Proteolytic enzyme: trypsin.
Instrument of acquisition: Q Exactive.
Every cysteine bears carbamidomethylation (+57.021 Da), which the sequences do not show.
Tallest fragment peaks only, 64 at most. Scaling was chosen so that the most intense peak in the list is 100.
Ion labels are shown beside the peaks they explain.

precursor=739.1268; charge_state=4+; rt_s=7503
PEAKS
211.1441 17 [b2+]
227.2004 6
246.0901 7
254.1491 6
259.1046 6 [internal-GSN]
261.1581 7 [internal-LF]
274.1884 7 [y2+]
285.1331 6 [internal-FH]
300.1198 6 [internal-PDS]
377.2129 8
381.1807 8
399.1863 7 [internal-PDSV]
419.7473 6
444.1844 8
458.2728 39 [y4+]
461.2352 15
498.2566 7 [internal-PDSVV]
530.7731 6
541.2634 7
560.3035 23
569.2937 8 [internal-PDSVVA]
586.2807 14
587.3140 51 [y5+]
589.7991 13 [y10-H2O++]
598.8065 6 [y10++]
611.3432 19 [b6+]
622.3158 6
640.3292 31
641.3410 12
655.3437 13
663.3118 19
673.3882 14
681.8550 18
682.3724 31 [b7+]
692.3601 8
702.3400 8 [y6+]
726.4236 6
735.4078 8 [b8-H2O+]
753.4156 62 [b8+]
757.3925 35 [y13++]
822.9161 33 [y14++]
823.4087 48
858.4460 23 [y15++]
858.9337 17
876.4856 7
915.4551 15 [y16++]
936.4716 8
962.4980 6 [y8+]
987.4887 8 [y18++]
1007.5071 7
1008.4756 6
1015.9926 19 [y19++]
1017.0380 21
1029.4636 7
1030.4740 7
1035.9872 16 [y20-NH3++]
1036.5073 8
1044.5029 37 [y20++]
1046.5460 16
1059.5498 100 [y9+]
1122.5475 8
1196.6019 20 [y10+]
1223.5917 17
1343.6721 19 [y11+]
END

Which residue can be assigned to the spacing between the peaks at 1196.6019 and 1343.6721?
The gap amounts to 147.0702; the matching residue is phenylalanine (F) at residue mass 147.0684.

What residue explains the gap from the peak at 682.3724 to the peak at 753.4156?
The gap comes to 71.0432. The residue that fits is alanine (A), residue mass 71.0371.

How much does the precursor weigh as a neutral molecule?
Computed: 2952.478 Da. Method: (m/z − 1.00728) × 4.

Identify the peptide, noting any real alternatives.
LPDSVVAAIGGGSNAMGLFHPFLDEPSVR
Posterior probability: 0.99

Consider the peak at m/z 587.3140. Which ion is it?
The signal at m/z 587.3140 corresponds to y5+, namely the last 5 residues (EPSVR), charge 1+.